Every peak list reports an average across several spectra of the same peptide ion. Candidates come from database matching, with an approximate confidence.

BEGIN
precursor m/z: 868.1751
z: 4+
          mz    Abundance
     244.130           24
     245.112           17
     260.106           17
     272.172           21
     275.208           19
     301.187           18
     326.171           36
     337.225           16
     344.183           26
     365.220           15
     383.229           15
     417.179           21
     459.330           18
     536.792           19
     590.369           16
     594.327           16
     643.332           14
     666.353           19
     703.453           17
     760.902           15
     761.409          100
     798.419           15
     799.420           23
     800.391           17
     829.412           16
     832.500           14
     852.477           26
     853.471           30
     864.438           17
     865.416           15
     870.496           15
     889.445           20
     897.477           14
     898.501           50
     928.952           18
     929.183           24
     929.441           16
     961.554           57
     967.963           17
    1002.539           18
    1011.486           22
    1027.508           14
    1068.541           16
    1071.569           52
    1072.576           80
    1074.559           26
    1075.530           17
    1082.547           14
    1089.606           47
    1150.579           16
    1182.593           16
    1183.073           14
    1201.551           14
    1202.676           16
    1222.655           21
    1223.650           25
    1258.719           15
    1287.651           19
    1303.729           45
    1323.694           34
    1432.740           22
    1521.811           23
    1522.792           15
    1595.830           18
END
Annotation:
275.208	y2 +KK
459.330	y4 +AL
590.369	y5 +M
703.453	y6 +L
832.500	y7 +E
961.554	y8 +E
1089.606	y9 +Q
1202.676	y10 +L
1303.729	y11 +T
1432.740	y12 +E
1595.830	y13 +Y
798.419	y13 2+
666.353	b6
1027.508	b9 +TME
800.391	b14 2+
1071.569	y9-H2O
1072.576	y9-NH3
536.792	y9-NH3 2+
853.471	y14-H2O 2+
928.952	b16-H2O 2+
929.441	b16-NH3 2+
326.171	ETL-H2O internal
344.183	ETL internal
Potential peptides:
- Q(-17.03)VLDNLTMEKSDLEM(+15.99)QYETLQEELMALKK, likely
- Q(-17.03)VLDNLTM(+15.99)EKSDLEMQYETLQEELMALKK, long shot

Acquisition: The sample analysed here came from Escherichia coli. Ion dissociation was performed by HCD.